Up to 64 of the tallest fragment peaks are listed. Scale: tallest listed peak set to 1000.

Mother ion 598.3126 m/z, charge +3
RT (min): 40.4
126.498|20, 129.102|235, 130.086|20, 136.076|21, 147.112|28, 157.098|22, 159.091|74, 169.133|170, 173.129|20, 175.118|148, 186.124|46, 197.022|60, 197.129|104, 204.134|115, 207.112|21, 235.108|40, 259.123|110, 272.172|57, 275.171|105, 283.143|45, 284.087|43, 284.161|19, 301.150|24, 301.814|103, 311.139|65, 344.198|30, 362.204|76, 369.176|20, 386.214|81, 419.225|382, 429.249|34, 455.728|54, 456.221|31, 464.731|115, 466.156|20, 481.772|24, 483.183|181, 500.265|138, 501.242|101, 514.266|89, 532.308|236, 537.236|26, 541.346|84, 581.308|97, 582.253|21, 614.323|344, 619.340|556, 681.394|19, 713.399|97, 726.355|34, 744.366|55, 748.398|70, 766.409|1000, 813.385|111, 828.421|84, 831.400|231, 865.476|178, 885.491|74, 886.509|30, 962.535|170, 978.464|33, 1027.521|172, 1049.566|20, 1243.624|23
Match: KGDKWESPVFSIGSAGK 0.99
Precursor mass error: +0.2 ppm | Backbone bonds with an ion: 14 of 16 | Organism: Sordaria macrospora
Fragment annotation: y(1) = 147.112 | y(2) = 204.134 | y(3) = 275.171 | y(4) = 362.204 | y(5) = 419.225 | y(6) = 532.308 | y(7) = 619.340 | y(8) = 766.409 | y(9) = 865.476 | y(10) = 962.535 | y(10)^2+ = 481.772 | y(11) = 1049.566 | b(2) = 186.124 | b(3) = 301.150 | b(4) = 429.249 | b(6) = 744.366 | b(7) = 831.400 | b(8)^2+ = 464.731 | b(9) = 1027.521 | b(9)^2+ = 514.266 | y(1)-H2O = 129.102 | y(1)-NH3 = 130.086 | y(4)-H2O = 344.198 | y(8)-H2O = 748.398 | b(3)-H2O = 283.143 | b(6)-H2O = 726.355 | b(7)-H2O = 813.385 | b(8)-H2O^2+ = 455.728 | b(8)-NH3^2+ = 456.221 | b(11)-H2O = 1243.624 | internal PV-CO = 169.133 | internal PV = 197.129 | internal FS-CO = 207.112 | internal FS = 235.108 | internal SPV = 284.161 | imm W = 159.091

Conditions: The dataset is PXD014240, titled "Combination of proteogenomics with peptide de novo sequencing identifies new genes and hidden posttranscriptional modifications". The biological source of the sample is Sordaria macrospora. The sample: strain: R19027 (wild type); genotype: wild type; genome: PRJNA391581; material: mycelium; time: 7 days; medium: BMM liquid medium; method: trypsin digestion, pH 8. The proteins were cleaved with trypsin.